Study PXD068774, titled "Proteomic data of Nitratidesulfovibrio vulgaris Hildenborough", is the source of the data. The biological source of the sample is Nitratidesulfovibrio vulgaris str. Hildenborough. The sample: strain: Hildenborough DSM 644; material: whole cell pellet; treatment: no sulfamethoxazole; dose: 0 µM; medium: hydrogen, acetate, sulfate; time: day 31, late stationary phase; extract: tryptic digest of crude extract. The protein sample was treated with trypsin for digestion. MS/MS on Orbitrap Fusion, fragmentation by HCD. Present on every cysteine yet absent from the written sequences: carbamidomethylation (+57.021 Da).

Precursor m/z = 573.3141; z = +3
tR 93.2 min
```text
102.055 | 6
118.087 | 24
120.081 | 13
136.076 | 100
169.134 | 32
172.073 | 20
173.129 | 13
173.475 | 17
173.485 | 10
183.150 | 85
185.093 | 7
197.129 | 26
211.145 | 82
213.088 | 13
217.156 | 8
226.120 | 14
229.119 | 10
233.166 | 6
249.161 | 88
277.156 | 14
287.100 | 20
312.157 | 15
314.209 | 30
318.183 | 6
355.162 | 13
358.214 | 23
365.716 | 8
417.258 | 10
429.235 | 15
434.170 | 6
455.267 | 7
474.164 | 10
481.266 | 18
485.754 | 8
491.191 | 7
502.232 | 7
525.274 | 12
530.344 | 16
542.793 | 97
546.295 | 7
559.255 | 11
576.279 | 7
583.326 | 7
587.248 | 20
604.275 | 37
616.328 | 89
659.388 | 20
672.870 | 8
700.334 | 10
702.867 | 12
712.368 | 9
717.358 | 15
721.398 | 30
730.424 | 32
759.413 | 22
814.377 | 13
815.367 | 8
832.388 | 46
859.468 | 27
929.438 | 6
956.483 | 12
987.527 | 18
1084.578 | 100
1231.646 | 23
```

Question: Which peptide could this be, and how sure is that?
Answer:
1. YLPIFPQEAELNRK - 99%

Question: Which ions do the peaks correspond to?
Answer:
  102.06 immonium E
  120.08 immonium F
  136.08 immonium Y
  183.15 int(LP-CO)
  211.15 int(LP)
  226.12 int(PQ)
  249.16 a2
  277.16 b2
  355.16 int(PQE)
  358.21 int(PIF)
  365.72 y6++
  417.26 y3
  455.27 int(PIFP)
  481.27 y12+++
  485.75 y8-NH3++
  502.23 int(FPQE)
  530.34 y4
  542.79 y9++
  583.33 int(PIFPQ)
  616.33 y10++
  659.39 y5
  672.87 y11++
  712.37 int(PIFPQE)
  721.40 y12++
  730.42 y6
  859.47 b7
  987.53 y8
  1084.58 y9
  1231.65 y10